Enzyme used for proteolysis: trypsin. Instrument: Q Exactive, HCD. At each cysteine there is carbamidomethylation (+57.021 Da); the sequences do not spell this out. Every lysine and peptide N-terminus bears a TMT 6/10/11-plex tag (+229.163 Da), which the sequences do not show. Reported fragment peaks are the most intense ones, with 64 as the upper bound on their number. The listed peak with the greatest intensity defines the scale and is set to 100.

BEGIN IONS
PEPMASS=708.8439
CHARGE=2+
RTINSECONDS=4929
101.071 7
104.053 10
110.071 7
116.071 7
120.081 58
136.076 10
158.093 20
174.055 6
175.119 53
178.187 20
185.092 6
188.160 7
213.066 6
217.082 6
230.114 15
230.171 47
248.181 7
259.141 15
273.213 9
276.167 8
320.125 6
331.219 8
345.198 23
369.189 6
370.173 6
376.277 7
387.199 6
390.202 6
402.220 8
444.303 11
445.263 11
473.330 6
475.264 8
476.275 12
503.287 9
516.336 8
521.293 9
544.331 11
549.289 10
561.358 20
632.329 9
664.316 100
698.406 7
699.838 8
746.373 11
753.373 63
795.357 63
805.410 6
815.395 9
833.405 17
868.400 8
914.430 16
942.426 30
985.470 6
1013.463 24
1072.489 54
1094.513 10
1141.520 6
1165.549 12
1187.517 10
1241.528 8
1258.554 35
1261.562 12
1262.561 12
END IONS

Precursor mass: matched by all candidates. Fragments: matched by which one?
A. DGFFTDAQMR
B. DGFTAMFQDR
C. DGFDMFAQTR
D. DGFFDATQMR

C fits best.

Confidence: high, 99%
Peaks accounted for: 664.316 b4, 795.357 b5, 753.373 y6, 120.081 immonium F, 1072.489 y9, 175.119 y1, 230.171 cleaved tag, 942.426 b6, 1013.463 b7, 345.198 b1, 158.093 y1-NH3, 914.430 a6, 259.141 y2-NH3, 230.114 internal-QT, 549.289 b3, 104.053 immonium M, 521.293 a3, 276.167 y2, 402.220 b2, 868.400 y7, 475.264 y4, 699.838 parent-H2O 2+, 101.071 immonium Q, 320.125 internal-GFD, 387.199 y3-NH3, 985.470 a7, 1141.520 b8